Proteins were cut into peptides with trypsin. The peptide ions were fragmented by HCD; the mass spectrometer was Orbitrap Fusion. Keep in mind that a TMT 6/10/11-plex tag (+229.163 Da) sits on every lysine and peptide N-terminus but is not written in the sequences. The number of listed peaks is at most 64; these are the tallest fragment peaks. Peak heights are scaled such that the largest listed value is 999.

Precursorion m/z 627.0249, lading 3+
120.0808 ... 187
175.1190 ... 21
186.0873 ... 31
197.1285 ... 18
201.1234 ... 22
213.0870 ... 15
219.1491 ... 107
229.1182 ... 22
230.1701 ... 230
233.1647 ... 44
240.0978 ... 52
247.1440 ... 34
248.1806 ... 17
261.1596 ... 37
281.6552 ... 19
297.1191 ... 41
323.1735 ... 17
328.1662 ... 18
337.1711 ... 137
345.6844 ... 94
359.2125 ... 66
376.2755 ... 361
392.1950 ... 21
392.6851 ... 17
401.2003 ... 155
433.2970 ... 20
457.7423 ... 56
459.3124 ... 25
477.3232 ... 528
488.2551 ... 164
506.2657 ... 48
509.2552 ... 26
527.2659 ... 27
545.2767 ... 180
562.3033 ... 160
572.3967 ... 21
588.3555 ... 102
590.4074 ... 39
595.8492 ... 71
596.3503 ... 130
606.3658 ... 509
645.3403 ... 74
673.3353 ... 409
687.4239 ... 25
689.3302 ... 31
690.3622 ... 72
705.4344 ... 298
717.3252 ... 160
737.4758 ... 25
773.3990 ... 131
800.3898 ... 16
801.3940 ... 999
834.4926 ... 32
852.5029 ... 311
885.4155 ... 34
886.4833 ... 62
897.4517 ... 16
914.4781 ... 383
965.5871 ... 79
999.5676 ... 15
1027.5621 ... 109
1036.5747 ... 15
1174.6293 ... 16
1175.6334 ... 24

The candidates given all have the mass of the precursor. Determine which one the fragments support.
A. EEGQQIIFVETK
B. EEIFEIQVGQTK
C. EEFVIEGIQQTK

Answer: A

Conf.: confident
Annotation: Imm-F (120.0808), internal GQ (186.0873), internal VE-CO (201.1234), internal FV-CO (219.1491), internal VE (229.1182), tag ion (230.1701), internal IF-CO (233.1647), internal FV (247.1440), internal IF (261.1596), b_1 (359.2125), y_1 (376.2755), y_2-H2O (459.3124), y_2 (477.3232), b_2 (488.2551), b_3-H2O (527.2659), b_3 (545.2767), y_3-H2O (588.3555), y_3 (606.3658), a_4 (645.3403), b_4 (673.3353), y_4-H2O (687.4239), y_4 (705.4344), a_5 (773.3990), b_5 (801.3940), y_5-H2O (834.4926), y_5 (852.5029), a_6 (886.4833), b_6-NH3 (897.4517), b_6 (914.4781), y_6 (965.5871), a_7 (999.5676), b_7 (1027.5621), b_8 (1174.6293)